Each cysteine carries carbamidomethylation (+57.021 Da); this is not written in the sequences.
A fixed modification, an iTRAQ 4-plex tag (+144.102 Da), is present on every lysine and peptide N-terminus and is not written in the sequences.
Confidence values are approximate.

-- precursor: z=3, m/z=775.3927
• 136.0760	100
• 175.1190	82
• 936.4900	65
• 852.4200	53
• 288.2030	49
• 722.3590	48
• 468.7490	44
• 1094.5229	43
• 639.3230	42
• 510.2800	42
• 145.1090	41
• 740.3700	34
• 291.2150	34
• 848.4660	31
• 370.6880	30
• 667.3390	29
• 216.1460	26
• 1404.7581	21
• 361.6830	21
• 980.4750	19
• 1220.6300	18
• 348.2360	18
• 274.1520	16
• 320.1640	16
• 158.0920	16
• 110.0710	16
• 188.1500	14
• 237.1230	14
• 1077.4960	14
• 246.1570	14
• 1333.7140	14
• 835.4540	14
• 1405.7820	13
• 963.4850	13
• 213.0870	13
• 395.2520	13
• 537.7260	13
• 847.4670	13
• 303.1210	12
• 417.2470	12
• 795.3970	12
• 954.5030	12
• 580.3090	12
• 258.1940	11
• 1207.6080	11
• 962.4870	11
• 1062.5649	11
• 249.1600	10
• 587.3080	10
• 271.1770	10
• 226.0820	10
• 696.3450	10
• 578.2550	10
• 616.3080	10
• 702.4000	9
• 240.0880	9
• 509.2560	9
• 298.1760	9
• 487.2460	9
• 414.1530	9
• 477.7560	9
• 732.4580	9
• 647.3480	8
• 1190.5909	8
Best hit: LHDETLTYLNQGQSYEIR
Estimated confidence: very strong
Modified residues: only the fixed ones
Theoretical neutral mass: 2323.1566 Da
Precursor error: -0.2 ppm
Matched intensity: 67%
Bond coverage: 16 of 17
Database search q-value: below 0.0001
Residues whose order the peaks leave open: L6-T7
Peak assignments: 175.1190 = y1 +R, 288.2030 = y2 +I, 417.2470 = y3 +E, 580.3090 = y4 +Y, 667.3390 = y5 +S, 795.3970 = y6 +Q, 852.4200 = y7 +G, 980.4750 = y8 +Q, 1094.5229 = y9 +N, 1207.6080 = y10 +L, 258.1940 = b1 +L, 395.2520 = b2 +H, 510.2800 = b3 +D, 639.3230 = b4 +E, 320.1640 = b4^2, 740.3700 = b5 +T, 370.6880 = b5^2, 954.5030 = b7 +LT, 477.7560 = b7^2, 158.0920 = y1-NH3, 271.1770 = y2-NH3, 1077.4960 = y9-NH3, 1190.5909 = y10-NH3, 722.3590 = b5-H2O, 361.6830 = b5-H2O^2, 936.4900 = b7-H2O, 468.7490 = b7-H2O^2, 110.0710 = immonium H, 136.0760 = immonium Y, 145.1090 = tag ion

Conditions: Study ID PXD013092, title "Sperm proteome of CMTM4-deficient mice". Sample source (organism): Mus musculus. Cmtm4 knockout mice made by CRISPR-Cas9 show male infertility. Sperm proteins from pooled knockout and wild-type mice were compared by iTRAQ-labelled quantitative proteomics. The sample: material: sperm; itraq mix: Cmtm4 knockout and wild type. Enzyme used for proteolysis: trypsin. Run on Q Exactive.